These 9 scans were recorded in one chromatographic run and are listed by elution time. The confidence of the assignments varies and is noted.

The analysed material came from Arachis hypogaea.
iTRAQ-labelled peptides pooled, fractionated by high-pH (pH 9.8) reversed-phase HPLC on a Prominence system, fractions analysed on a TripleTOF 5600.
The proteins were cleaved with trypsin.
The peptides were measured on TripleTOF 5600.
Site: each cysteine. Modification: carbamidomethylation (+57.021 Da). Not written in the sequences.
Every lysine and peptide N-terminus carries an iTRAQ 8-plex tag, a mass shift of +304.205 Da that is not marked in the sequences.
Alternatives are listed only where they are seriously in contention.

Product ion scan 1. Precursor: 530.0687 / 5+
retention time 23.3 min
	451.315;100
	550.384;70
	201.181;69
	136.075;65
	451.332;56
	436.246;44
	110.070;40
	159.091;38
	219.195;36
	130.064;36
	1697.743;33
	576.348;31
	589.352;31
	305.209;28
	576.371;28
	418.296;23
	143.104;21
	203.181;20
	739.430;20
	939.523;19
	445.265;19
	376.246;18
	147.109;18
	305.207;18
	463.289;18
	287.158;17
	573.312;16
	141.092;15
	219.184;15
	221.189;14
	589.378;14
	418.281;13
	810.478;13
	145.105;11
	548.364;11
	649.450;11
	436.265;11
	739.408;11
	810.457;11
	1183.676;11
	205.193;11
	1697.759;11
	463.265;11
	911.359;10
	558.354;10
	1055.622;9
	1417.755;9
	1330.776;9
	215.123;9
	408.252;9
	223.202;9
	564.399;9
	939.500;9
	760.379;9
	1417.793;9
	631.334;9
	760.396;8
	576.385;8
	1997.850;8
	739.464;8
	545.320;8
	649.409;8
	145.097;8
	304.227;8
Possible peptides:
1) MHVTMDRYEN(deam)DWNVVK, probability 55%
2) MHVTMDRYENDWN(deam)VVK, probability 5%
3) none of these, probability 40%
The peaks do not settle the modification site.
Peak labels for the leading candidate: {"451.315": "y1", "550.384": "y2", "649.450": "y3", "436.246": "b1", "573.312": "b2", "287.158": "b2^2", "1697.759": "b11", "1997.850": "b13", "408.252": "a1", "545.320": "a2", "110.070": "H immonium", "136.075": "Y immonium", "159.091": "W immonium", "305.209": "whole tag"}

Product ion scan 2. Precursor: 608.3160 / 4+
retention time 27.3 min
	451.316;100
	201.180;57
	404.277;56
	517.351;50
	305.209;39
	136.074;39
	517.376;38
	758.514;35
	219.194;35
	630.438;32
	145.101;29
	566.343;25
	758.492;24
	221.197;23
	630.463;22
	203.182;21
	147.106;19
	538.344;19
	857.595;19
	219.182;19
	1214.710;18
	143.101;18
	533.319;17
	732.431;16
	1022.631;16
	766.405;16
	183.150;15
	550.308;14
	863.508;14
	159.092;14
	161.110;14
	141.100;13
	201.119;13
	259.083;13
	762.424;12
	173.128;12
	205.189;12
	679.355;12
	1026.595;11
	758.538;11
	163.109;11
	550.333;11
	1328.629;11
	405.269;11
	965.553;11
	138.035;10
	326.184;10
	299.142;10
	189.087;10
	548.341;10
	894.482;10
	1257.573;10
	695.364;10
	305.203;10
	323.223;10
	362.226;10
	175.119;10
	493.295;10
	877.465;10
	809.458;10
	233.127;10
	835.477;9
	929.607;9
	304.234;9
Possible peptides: no peptide assigned

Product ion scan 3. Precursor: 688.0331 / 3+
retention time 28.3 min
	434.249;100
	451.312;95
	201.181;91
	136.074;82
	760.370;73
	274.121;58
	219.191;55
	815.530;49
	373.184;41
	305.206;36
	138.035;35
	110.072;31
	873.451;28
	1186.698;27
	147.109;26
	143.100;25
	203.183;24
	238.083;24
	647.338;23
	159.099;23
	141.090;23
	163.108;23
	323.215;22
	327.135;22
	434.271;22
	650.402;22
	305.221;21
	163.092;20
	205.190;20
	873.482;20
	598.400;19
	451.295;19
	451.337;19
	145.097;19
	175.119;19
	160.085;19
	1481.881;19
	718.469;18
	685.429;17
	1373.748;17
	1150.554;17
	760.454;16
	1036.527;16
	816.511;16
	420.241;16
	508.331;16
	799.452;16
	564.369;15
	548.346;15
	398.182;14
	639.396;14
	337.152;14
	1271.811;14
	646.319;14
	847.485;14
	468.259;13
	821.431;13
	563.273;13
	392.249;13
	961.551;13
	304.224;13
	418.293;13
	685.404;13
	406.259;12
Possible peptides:
1) EPN(deam)NLYNLNSFK, probability 80%
2) EPNN(deam)LYNLNSFK, probability 15%
The peaks do not settle the modification site.
Peak labels for the leading candidate: {"451.312": "y1", "685.404": "y3", "799.452": "y4", "434.249": "b1", "646.319": "b3", "760.370": "b4", "873.451": "b5", "1150.554": "b7", "406.259": "a1", "136.074": "Y immonium", "305.206": "whole tag"}

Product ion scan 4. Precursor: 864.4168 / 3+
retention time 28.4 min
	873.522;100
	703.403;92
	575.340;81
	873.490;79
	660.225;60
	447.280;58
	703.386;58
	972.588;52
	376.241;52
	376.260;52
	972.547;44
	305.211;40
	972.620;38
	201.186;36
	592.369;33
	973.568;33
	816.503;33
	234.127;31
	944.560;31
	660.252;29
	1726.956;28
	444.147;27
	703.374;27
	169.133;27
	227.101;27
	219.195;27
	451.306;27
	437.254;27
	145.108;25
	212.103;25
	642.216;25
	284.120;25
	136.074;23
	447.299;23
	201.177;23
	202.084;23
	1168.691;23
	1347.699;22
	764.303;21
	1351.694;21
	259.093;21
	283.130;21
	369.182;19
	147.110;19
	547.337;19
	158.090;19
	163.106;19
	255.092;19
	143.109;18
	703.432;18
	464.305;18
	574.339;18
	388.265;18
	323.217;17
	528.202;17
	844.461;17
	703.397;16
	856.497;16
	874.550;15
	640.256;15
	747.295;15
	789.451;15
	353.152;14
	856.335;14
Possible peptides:
1) AAQQIGVPVPEGCTDPNASNFD, probability 75%
2) none of these, probability 25%
Peak labels: {"447.280": "b2", "575.340": "b3", "703.403": "b4", "816.503": "b5", "873.522": "b6", "972.588": "b7", "1168.691": "b9", "747.295": "y7-NH3", "856.497": "b6-NH3", "660.225": "internal-PEGCTD", "305.211": "whole tag"}

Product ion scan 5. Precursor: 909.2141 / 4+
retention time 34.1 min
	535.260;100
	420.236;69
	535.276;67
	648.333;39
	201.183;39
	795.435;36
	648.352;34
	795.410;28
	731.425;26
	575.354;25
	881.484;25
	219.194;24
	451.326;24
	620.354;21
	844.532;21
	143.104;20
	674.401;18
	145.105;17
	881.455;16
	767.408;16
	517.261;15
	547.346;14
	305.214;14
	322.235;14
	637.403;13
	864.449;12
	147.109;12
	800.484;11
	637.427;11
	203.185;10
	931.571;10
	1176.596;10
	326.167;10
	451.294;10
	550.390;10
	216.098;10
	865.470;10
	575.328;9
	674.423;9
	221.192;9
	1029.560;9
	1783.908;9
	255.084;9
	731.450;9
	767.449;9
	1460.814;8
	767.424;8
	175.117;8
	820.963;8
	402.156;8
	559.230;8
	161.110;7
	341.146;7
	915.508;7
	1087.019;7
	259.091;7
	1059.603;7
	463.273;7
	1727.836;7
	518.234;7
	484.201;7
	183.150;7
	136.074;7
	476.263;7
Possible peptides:
1) GNVVGLSQNTGEPIDPQM(ox)EGIFDNYSVK picked at isotope +1, probability 75%
2) GNVVGLSQN(deam)TGEPIDPQM(ox)EGIFDNYSVK, probability 5%
3) none of these, probability 20%
Either deamidation, or the instrument picked a heavier isotope.
Protein match: T-complex protein 1 subunit zeta (Ahy_A04g017088, A0A445D9Y2)
Peak labels for the leading candidate: {"451.326": "y1", "550.390": "y2", "637.427": "y3", "800.484": "y4", "1029.560": "y6", "575.354": "b3", "674.423": "b4", "731.425": "b5", "844.532": "b6", "931.571": "b7", "1059.603": "b8", "547.346": "a3", "136.074": "Y immonium", "305.214": "whole tag"}

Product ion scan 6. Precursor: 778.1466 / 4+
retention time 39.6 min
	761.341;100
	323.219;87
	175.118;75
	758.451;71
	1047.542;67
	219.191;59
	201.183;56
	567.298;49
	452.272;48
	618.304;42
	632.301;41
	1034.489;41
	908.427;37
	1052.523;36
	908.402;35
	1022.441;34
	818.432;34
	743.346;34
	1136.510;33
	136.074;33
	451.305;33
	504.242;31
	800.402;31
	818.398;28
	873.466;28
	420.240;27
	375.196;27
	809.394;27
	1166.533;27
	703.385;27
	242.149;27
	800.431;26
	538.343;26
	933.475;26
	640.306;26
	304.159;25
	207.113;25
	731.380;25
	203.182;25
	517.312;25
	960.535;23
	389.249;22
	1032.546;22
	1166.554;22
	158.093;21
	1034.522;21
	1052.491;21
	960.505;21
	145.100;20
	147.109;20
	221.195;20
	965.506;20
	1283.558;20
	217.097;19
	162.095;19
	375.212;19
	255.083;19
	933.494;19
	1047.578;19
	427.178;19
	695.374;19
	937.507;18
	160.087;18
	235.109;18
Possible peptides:
1) FDQNNENLIIQGDASVSSN(deam)GALQLTR, probability 99%
Molecular formula: C124[13C]7H213N38[15N]O48 | Cleavages seen: 13 of 25 | Protein match: Agglutinin (DS421_19g665300, A0A6B9VCJ7)
Peak labels: {"175.118": "y1", "389.249": "y3", "517.312": "y4", "758.451": "y7", "873.466": "y8", "960.505": "y9", "1047.542": "y10", "452.272": "b1", "567.298": "b2", "695.374": "b3", "809.394": "b4", "1052.491": "b6", "1166.533": "b7", "158.093": "y1-NH3", "1034.489": "b6-H2O", "242.149": "internal-GAL"}

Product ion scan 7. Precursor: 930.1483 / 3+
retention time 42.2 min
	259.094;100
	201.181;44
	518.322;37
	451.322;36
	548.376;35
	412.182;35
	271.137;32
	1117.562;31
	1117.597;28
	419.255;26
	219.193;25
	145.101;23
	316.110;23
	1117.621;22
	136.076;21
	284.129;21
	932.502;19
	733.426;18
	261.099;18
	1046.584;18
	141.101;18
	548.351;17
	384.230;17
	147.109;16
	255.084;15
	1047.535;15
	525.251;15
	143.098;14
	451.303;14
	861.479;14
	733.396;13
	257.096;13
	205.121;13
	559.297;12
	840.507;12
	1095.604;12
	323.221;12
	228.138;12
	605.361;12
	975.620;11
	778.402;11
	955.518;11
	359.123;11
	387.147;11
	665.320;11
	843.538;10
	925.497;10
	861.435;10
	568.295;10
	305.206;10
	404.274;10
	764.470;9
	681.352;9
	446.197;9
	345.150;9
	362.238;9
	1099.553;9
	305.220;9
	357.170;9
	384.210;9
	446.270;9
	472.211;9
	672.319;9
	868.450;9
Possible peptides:
1) NVSQQANAPADQLASLSLNENLVS picked at isotope +1, probability 50%
2) NVSQQANAPADQLASLSLN(deam)ENLVS, probability 20%
3) NVSQQANAPADQLASLSLNEN(deam)LVS, probability 15%
4) none of these, probability 15%
Either deamidation, or the instrument picked a heavier isotope.
Protein match: Polyadenylate-binding protein (Ahy_A06g030930, A0A445CXW8)
Peak labels for the leading candidate: {"205.121": "y2", "419.255": "b1", "518.322": "b2", "605.361": "b3", "733.426": "b4", "861.479": "b5", "932.502": "b6", "1117.597": "b8"}

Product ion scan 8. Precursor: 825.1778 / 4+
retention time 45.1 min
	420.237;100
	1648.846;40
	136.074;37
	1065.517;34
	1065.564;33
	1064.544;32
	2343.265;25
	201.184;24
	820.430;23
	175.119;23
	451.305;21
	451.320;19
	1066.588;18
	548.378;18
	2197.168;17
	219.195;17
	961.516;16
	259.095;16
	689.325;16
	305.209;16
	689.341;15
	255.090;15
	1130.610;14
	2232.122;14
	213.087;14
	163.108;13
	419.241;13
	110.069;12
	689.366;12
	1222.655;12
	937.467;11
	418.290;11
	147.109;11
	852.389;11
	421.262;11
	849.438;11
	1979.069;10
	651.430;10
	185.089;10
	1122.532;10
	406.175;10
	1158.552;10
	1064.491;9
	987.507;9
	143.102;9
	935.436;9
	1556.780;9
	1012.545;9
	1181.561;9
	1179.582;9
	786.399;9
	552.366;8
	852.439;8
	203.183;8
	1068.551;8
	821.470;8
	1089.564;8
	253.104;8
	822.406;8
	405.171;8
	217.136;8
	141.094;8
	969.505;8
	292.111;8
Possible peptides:
1) DPDGYTFGLIQRPTIHDPFCQIMLR picked at isotope +3, probability 85%
2) none of these, probability 15%
Molecular formula: C141[13C]7H228N39[15N]O41S2 | Cleavages seen: 9 of 24
Peak labels: {"175.119": "y1", "419.241": "y3", "820.430": "y6", "1064.544": "y8", "1179.582": "y9", "420.237": "b1", "689.341": "b4", "852.389": "b5", "1979.069": "b15", "1089.564": "y18-NH3^2", "935.436": "b6-H2O", "110.069": "H immonium", "136.074": "Y immonium"}

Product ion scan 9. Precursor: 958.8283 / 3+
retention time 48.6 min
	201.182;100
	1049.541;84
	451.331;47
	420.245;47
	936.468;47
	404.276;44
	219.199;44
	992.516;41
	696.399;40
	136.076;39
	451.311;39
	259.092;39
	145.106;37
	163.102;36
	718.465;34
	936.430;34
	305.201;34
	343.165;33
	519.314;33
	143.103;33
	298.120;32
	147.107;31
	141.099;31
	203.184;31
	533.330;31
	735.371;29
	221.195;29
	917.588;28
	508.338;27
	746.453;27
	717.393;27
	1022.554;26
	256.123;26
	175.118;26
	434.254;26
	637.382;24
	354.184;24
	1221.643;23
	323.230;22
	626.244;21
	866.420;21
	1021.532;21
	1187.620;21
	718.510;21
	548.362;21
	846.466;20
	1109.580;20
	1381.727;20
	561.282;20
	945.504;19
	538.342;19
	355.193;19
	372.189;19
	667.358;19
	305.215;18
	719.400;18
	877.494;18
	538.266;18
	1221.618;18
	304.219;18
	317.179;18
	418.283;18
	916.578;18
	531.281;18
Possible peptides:
1) LN(deam)NVMDTQIAYALIDEQEGK, probability 25%
2) AGSTGGRPPSIHVDEFM(ox)ARQRER, probability 25%
3) none of these, probability 50%
More than one peptide fits the precursor and some of the fragments.
Peak labels for the leading candidate: {"451.311": "y1", "508.338": "y2", "637.382": "y3", "533.330": "b2", "992.516": "b6", "1221.618": "b8", "136.076": "Y immonium", "305.215": "whole tag"}